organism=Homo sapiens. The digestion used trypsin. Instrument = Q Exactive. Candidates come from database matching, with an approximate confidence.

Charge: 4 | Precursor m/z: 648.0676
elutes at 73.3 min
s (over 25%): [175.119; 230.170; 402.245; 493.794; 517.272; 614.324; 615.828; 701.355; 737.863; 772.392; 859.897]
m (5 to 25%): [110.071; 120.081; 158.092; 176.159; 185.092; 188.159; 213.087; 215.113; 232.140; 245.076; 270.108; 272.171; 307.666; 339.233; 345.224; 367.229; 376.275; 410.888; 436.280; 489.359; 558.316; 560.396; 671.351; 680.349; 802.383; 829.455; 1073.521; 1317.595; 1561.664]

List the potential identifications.
(+229.16)-HFK(+229.16)DEDEDEDVASPDGLGR
Assignment confidence: confident, 99%

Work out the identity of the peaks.
110.07  immonium H
120.08  immonium F
158.09  y1-NH3
175.12  y1
185.09  int(SP)
213.09  int(PD)
215.11  y2-NH3
230.17  tag ion
232.14  y2
245.08  int(DE)
270.11  int(PDG)
307.67  y6++
339.23  a1
345.22  y3
367.23  b1
402.25  y4
410.89  b6+++
436.28  b3++
493.79  b4++
517.27  y5
558.32  b5++
614.32  y6
615.83  b6++
671.35  b7-H2O++
680.35  b7++
701.36  y7
737.86  b8++
772.39  y8
802.38  b9++
859.90  b10++

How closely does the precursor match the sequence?
The calculated m/z is 648.0672, so the error is +0.6 ppm.

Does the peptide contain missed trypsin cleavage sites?
The count is 1, after K3.

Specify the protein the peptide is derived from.
Zinc finger and BTB domain-containing protein 7A (ZBTB7A, O95365), residues 537 to 555.